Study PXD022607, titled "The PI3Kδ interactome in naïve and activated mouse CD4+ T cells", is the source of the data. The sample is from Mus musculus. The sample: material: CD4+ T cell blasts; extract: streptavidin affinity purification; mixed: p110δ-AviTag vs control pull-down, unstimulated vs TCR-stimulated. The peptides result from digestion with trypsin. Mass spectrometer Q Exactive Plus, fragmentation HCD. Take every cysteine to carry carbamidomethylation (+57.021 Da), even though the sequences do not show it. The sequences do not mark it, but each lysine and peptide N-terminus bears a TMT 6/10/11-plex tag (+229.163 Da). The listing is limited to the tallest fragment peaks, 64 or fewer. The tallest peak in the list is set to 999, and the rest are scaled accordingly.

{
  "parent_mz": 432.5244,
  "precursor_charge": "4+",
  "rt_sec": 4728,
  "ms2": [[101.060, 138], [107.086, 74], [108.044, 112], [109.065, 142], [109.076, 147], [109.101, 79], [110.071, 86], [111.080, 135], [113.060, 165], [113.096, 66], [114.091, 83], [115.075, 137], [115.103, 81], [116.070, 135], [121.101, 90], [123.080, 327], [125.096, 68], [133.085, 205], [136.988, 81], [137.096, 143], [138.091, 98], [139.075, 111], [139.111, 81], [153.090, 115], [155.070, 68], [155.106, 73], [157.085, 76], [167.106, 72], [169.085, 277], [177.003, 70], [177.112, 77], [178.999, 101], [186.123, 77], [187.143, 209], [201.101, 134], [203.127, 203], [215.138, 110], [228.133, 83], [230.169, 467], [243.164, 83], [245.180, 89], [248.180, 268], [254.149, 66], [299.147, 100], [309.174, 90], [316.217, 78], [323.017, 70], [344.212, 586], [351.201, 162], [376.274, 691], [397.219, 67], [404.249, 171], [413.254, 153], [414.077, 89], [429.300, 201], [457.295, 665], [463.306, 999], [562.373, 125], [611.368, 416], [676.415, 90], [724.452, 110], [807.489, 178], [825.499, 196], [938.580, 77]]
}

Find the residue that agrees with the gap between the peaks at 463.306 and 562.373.
For a gap of 99.067, the match is valine (V), with residue mass 99.068.

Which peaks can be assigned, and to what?
187.143 = internal IT-CO | 215.138 = internal IT | 228.133 = internal LN | 230.169 = tag ion | 316.217 = a1 | 344.212 = b1 | 376.274 = y1 | 429.300 = a2 | 457.295 = b2 | 463.306 = y2 | 562.373 = y3 | 611.368 = b4 | 676.415 = y4 | 724.452 = b5 | 807.489 = b6-H2O | 825.499 = b6 | 938.580 = b7

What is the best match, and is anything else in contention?
NIPGITLLNVSK
How sure: 0.99

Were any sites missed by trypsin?
No site was missed.

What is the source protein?
Large ribosomal subunit protein uL4 (Rpl4, Q9D8E6), residues 223 to 234.

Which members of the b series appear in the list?
b1, b2, b4, b5, b6 and b7.